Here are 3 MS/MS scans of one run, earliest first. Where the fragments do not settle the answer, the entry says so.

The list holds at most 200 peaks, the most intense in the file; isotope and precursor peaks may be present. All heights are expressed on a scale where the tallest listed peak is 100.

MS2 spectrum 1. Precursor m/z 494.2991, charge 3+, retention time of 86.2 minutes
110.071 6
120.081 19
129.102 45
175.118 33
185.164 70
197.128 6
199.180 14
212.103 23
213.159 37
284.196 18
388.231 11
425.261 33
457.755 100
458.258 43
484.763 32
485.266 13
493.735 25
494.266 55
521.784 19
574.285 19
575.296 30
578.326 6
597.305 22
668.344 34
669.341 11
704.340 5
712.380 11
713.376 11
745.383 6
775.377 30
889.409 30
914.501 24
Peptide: LVLLQNLIAAQER
ID confidence: 0.90
Next best: VILLGAPGAGKGTQAK (0.05)
The evidence is split between these peptides.
Ion assignments (first sequence):
* 175.118 = y1
* 914.501 = y8
* 457.755 = y8++
* 521.784 = y9++
* 578.326 = y10++
* 213.159 = b2
* 185.164 = a2
* 458.258 = y8++ isotope

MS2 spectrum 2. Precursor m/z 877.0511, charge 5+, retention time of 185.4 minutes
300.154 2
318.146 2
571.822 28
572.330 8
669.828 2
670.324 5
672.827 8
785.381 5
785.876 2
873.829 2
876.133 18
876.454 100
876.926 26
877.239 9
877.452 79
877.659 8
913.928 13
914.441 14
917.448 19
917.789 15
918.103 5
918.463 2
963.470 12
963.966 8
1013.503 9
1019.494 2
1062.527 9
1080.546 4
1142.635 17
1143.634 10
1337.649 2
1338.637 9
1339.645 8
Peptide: RPGLFYWHTDAPQEQVVVSDGKNVTLWDPDLEQATIKK
ID confidence: 0.60
Next best: something else (0.40)
Ion assignments:
* 1142.635 = y10
* 571.822 = y10++
* 672.827 = b11++
* 785.381 = b13++
* 913.928 = b15++
* 963.470 = b16++
* 1062.527 = b18++
* 1080.546 = b28+++
* 785.876 = b13++ isotope
* 963.966 = b16++ isotope
* 1143.634 = y10 isotope

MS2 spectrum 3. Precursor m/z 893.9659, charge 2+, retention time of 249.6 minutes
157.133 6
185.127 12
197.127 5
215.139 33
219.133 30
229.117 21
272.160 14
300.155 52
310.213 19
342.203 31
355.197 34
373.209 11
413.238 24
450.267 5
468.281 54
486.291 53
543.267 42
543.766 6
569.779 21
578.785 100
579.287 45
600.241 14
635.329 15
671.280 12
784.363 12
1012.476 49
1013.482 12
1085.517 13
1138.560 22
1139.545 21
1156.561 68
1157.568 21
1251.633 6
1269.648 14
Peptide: ITIGTPEMNQALLDALS
ID confidence: 0.45
Next best: ITIGTPEMNQALIDALS (0.45)
The I/L forms fit the peaks equally well.
Ion assignments (first sequence):
* 219.133 = y2
* 215.139 = b2
* 486.291 = b5
* 1085.517 = b10
* 1156.561 = b11
* 1269.648 = b12
* 272.160 = y3-H2O
* 197.127 = b2-H2O
* 310.213 = b3-H2O
* 468.281 = b5-H2O
* 1138.560 = b11-H2O
* 1139.545 = b11-NH3
* 1251.633 = b12-H2O
* 157.133 = internal AL-CO
* 185.127 = internal AL
* 229.117 = internal LD
* 300.155 = internal LDA
* 342.203 = internal LLD
* 373.209 = internal TIGT
* 413.238 = internal ALLD
* 600.241 = internal PEMNQ
* 671.280 = internal PEMNQA
* 1157.568 = b11 isotope

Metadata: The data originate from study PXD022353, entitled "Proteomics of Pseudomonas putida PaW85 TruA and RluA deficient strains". This one is from Pseudomonas putida KT2440. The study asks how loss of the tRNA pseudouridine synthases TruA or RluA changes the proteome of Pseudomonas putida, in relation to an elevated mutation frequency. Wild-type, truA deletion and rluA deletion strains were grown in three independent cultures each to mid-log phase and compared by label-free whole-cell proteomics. Conditions of this sample: strain: PaW85 (KT2440 isogenic); material: whole cells; genotype: truA deletion; medium: M9 glucose + casamino acids; time: mid-log phase. The protease used was trypsin. The instrument used was LTQ Orbitrap XL.